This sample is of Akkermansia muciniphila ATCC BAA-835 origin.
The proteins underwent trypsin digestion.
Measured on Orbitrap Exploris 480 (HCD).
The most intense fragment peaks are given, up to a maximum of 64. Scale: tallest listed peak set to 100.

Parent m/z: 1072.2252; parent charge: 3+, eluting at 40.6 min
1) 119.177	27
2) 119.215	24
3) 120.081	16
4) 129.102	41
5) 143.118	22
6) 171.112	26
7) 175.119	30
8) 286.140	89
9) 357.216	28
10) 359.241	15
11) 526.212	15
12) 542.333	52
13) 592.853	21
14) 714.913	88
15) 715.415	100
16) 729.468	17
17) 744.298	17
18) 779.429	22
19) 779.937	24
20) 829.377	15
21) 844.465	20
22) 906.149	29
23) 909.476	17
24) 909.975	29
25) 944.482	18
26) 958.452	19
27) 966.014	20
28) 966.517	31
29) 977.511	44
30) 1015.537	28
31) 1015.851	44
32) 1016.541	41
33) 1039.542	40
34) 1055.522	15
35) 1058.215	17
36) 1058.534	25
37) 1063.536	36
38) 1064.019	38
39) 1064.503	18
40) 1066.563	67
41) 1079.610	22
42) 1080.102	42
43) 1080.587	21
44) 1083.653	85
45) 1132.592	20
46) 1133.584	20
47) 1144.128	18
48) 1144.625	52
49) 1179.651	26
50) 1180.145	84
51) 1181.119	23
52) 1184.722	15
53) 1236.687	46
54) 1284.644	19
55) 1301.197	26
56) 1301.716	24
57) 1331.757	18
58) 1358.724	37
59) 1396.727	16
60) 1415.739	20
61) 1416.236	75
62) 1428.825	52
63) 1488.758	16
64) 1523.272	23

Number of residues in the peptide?
28 residues in total.

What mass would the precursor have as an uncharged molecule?
Using (m/z − 1.00728) × 3, the mass is 3213.654 Da.

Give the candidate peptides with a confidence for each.
1. VADVDDELAEKVLMEEPFTPKELKEAIR	0.99

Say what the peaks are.
175.119 [y1] | 359.241 [y3] | 729.468 [y6] | 1083.653 [y9] | 542.333 [y9++] | 1184.722 [y10] | 592.853 [y10++] | 1331.757 [y11] | 1428.825 [y12] | 714.913 [y12++] | 779.429 [y13++] | 909.476 [y15++] | 966.014 [y16++] | 1015.537 [y17++] | 1079.610 [y18++] | 1144.128 [y19++] | 1179.651 [y20++] | 1415.739 [y24++] | 171.112 [b2] | 286.140 [b3] | 744.298 [b7] | 1284.644 [b12] | 143.118 [a2] | 1066.563 [p-NH3+++] | 357.216 [int. EKV] | 120.081 [imm. F] | 715.415 [y12++ isotope] | 779.937 [y13++ isotope] | 909.975 [y15++ isotope] | 966.517 [y16++ isotope]

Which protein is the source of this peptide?
Elongation factor G (fusA, B2UMU2), residues 241 to 268.

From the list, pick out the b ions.
b2, b3, b7 and b12.

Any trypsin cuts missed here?
Total missed: 3 (after K11, K21 and K24).

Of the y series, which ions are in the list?
y1, y3, y6, y9, y10, y11, y12, y13, y15, y16, y17, y18, y19, y20 and y24.